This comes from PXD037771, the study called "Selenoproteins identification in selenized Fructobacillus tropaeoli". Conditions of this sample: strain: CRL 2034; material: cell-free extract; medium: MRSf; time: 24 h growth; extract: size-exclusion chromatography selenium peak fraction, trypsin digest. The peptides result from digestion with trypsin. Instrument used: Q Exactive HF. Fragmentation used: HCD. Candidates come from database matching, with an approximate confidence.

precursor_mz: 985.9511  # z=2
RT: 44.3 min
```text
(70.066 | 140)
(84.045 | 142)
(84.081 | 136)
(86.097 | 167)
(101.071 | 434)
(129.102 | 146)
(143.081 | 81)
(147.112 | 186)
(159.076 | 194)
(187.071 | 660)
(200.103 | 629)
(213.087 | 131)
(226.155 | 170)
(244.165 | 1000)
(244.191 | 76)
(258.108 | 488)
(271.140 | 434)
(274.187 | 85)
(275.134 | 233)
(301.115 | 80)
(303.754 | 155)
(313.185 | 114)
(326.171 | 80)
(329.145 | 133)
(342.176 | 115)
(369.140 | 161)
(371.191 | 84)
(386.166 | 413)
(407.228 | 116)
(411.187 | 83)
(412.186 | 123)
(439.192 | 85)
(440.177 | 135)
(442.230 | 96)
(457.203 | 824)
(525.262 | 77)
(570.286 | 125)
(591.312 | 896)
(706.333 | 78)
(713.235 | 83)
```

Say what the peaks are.
immonium P 70.07
immonium Q-NH3 84.05
immonium K-NH3 84.08
immonium L/I 86.10
immonium Q 101.07
y1-H2O 129.10
AA internal 143.08
y1 147.11
a2 159.08
b2 187.07
AQ internal 200.10
DP internal 213.09
y2-H2O 226.16
y2 244.17
b3 258.11
AAQ internal 271.14
QAL internal 313.19
AAQA internal 342.18
b4-NH3 369.14
b4 386.17
y3 407.23
b5-H2O 439.19
b5-NH3 440.18
b5 457.20
b6 570.29
y5 591.31
y6 706.33

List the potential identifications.
  DAAQALSTDGYATDPSYPK, confident

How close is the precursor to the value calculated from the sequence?
From the calculated m/z, 985.9525, an error of -1.5 ppm follows.

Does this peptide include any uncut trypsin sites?
It has none.

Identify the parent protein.
Flagellum-specific peptidoglycan hydrolase FlgJ (FlgJ) (R53137_KAKDMLNK_01334, A0ABM9MZM7), residues 370 to 388 (not unique: other genes encoding it, 1).